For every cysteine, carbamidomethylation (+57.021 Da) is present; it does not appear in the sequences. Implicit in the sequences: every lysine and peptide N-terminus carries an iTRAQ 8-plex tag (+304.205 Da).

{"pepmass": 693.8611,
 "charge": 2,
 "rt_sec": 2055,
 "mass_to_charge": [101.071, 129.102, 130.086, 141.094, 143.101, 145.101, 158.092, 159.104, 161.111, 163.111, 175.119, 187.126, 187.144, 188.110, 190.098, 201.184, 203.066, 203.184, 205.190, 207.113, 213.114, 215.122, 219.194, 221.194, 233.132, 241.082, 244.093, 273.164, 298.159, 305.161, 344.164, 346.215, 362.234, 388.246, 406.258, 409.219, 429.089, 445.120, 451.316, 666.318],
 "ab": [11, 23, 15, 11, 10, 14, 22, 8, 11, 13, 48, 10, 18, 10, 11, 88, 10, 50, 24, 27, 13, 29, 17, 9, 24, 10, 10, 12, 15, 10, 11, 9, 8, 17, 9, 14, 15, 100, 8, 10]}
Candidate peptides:
1. TISDQESFR	0.90
Mass error: -1.2 ppm | Backbone bonds with an ion: 4 of 8 | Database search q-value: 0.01 | Source protein: Unconventional myosin-X (Myo10, D3ZJP6) | Residues: 299-307 | Measured neutral mass: 1385.708 Da | Residues the ladder does not order: I2-D4, Q5-E6, S7-F8
Labelled peaks: 101.071 -> Q immonium, 158.092 -> y1-NH3, 175.119 -> y1, 305.161 -> y2-NH3, 406.258 -> b1, 409.219 -> y3, 666.318 -> y5

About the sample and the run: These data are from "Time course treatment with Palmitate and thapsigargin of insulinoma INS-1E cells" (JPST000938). Biological source: Rattus rattus. Recorded for this sample: material: INS-1E insulinoma cells; strain: INS-1E. The digestion used trypsin. The measurements used LTQ Orbitrap Velos as the mass spectrometer and HCD for fragmentation.